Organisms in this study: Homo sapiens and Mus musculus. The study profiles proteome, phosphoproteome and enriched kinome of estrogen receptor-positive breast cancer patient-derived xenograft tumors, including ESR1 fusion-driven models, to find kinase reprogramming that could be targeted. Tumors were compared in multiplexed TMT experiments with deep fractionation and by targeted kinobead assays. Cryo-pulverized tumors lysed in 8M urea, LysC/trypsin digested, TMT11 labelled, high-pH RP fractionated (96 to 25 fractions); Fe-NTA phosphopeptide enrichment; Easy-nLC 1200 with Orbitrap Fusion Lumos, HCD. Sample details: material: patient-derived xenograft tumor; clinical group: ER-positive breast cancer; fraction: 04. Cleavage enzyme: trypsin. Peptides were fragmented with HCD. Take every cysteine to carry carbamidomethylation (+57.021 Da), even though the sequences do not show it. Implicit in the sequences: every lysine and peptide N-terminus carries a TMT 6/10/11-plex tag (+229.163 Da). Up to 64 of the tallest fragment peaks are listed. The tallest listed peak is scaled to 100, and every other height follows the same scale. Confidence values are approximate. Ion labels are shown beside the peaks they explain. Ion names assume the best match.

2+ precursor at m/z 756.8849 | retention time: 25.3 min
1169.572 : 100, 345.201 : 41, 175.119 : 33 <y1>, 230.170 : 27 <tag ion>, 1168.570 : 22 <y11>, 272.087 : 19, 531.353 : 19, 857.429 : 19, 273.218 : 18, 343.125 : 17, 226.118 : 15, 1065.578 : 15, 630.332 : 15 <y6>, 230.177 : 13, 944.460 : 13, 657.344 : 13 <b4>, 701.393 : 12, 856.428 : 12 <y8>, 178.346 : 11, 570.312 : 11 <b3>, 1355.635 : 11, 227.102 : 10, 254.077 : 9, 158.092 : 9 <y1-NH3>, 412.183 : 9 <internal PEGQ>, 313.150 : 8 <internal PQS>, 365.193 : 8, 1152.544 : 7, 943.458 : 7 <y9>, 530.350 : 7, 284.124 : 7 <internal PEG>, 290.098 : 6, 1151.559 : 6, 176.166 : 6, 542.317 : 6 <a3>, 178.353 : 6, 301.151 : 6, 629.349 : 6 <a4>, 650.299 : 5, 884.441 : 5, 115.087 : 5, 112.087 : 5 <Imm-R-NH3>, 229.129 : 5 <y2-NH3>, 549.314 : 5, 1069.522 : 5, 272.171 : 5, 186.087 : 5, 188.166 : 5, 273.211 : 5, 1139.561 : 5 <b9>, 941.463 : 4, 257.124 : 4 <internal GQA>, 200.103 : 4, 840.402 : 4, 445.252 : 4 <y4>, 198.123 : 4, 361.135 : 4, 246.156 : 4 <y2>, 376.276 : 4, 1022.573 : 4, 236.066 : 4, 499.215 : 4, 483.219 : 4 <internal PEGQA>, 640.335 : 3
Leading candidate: DPQSPEGQAQAR
Certainty: 99%
PTMs: only the fixed ones; Elemental formula: C59[13C]4H102N19[15N]O23; Calculated mass: 1511.7531 Da; Precursor error: +1.4 ppm; Share of listed intensity explained: 31%; Cleavages seen: 8 of 11; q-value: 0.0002; Observed mass: 1511.755 Da